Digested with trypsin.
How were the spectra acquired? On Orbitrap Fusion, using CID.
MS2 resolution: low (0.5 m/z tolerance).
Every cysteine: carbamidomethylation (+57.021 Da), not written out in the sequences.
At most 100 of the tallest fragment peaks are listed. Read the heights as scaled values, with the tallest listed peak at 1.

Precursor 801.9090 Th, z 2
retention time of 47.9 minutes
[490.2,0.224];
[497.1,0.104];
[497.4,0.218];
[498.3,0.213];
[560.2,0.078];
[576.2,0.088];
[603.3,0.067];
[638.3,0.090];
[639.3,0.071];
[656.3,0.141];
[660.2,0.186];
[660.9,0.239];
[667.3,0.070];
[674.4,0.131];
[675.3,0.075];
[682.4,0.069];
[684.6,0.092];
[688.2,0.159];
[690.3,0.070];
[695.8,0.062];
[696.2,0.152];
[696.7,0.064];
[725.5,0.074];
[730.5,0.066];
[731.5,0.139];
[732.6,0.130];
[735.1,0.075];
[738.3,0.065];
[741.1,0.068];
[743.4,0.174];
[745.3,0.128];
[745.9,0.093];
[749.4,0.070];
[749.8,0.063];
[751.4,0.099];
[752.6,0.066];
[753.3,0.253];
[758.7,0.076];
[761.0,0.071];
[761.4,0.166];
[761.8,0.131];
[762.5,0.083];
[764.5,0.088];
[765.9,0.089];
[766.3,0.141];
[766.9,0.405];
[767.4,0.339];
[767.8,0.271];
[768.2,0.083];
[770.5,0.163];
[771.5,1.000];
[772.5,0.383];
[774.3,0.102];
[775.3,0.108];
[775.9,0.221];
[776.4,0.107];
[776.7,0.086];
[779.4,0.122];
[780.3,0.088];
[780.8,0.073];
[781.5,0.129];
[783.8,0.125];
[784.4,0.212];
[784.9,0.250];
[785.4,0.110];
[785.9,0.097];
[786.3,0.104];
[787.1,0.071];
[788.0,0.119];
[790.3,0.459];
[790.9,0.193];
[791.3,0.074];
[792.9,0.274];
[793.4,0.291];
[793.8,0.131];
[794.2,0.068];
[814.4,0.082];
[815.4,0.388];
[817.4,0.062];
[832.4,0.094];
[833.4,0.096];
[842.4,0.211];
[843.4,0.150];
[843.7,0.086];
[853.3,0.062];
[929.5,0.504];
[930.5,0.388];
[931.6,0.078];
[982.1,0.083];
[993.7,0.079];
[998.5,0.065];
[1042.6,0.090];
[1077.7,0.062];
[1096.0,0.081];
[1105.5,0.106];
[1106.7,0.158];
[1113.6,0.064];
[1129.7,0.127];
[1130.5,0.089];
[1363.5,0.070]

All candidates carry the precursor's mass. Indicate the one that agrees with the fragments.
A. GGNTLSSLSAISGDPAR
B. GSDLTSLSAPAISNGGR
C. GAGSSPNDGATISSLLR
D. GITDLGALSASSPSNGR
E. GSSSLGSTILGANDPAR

B

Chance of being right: 99%
Labelled peaks: y5 at 490.2; y6 at 603.3; y8 at 771.5; y9 at 842.4; y10 at 929.5; y11 at 1042.6; y12 at 1129.7; b8 at 761.4; b9 at 832.4; b12 at 1113.6; b7-H2O at 656.3; b8-H2O at 743.4; b9-H2O at 814.4; y7 or b7 at 674.4; p-H2O++ at 792.9; y8 isotope at 772.5; y12 isotope at 1130.5